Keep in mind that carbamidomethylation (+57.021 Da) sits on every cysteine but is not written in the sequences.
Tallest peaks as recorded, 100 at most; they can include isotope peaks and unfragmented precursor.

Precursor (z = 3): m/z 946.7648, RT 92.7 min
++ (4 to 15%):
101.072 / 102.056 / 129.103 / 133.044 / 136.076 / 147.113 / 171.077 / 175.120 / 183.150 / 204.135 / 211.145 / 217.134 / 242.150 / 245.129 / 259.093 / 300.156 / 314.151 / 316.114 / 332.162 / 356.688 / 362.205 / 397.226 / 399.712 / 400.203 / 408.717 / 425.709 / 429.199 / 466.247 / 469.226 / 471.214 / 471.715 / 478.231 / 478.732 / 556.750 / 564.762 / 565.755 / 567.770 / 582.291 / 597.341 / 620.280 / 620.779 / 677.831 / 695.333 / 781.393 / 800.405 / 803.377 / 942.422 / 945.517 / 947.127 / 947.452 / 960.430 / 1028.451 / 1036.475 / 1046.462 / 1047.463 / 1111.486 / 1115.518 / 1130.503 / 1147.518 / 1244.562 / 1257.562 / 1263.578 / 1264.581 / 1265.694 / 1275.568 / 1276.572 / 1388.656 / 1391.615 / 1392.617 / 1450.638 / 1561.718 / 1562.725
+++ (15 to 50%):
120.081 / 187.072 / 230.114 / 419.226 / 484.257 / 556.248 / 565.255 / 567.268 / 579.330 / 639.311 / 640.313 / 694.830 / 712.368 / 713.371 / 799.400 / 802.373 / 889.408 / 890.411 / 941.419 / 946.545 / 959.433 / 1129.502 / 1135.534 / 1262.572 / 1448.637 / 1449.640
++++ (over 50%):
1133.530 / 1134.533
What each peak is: 147.113 -> y1 | 204.135 -> y2 | 362.205 -> y4 | 419.226 -> y5 | 582.291 -> y6 | 639.311 -> y7 | 802.373 -> y8 | 889.408 -> y9 | 1036.475 -> y10 | 1133.530 -> y11 | 567.268 -> y11++ | 1262.572 -> y12 | 1391.615 -> y13 | 1448.637 -> y14 | 1561.718 -> y15 | 129.103 -> y1-H2O | 1115.518 -> y11-H2O | 1244.562 -> y12-H2O | 187.072 -> int GE | 217.134 -> int PF-CO | 230.114 -> int TQ | 242.150 -> int QL | 245.129 -> int PF | 259.093 -> int EE | 300.156 -> int LGE | 314.151 -> int PFS-H2O | 316.114 -> int GEE | 332.162 -> int PFS | 429.199 -> int LGEE | 101.072 -> Imm-Q | 102.056 -> Imm-E | 120.081 -> Imm-F | 133.044 -> Imm-C(cam) | 136.076 -> Imm-Y | 567.770 -> y11++ isotope | 640.313 -> y7 isotope | 803.377 -> y8 isotope | 890.411 -> y9 isotope | 1134.533 -> y11 isotope | 1135.534 -> y11 2nd isotope | 1263.578 -> y12 isotope | 1264.581 -> y12 2nd isotope | 1392.617 -> y13 isotope | 1449.640 -> y14 isotope | 1450.638 -> y14 2nd isotope | 1562.725 -> y15 isotope
Proposed sequence: (ac)-IGWSLDSCSTQLGEEPFSYGYGGTGK
Certainty: strong, 90%
Alternative assignments: -
PTMs: acetylation on the N-terminus
Chemical formula: C125H180N30O44S
Calculated mass: 2837.2490 Da
Bonds covered: 14 of 25
Protein match: Heterogeneous nuclear ribonucleoprotein U-like protein 1 (HNRNPUL1, Q9BUJ2)
Protein positions: 284-309
Protein's organism: Homo sapiens

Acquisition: Species of origin: Homo sapiens. Sample details: material: bladder tissue; method: LC-MS/MS, Q Exactive HF. Protein cleavage by trypsin. Fragmentation: HCD.